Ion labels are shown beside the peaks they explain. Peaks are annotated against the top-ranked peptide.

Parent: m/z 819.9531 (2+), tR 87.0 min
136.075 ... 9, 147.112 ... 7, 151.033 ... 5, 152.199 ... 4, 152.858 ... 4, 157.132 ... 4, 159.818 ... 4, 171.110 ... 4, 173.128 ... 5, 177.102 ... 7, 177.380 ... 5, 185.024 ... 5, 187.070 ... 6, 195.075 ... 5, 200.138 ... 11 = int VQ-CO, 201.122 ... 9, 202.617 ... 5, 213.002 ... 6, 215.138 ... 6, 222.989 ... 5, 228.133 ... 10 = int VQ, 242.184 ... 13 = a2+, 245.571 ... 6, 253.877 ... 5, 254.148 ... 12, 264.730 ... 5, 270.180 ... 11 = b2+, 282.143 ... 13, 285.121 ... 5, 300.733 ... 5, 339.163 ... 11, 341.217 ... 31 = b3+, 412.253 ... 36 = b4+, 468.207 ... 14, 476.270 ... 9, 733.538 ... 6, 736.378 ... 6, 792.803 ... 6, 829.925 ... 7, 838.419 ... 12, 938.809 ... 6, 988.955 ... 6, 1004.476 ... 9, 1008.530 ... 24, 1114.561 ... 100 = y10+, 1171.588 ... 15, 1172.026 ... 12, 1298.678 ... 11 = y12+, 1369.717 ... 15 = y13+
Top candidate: [Carbamidomethyl]-VLAALPAAELVQAC[Carbamidomethyl]R
How sure: 0.40
Precursor neutral mass: 1637.892 Da

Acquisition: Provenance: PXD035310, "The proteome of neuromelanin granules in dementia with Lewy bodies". The analysed material came from Homo sapiens. enzyme=trypsin. Instrument: Orbitrap Fusion Lumos; fragmentation: HCD.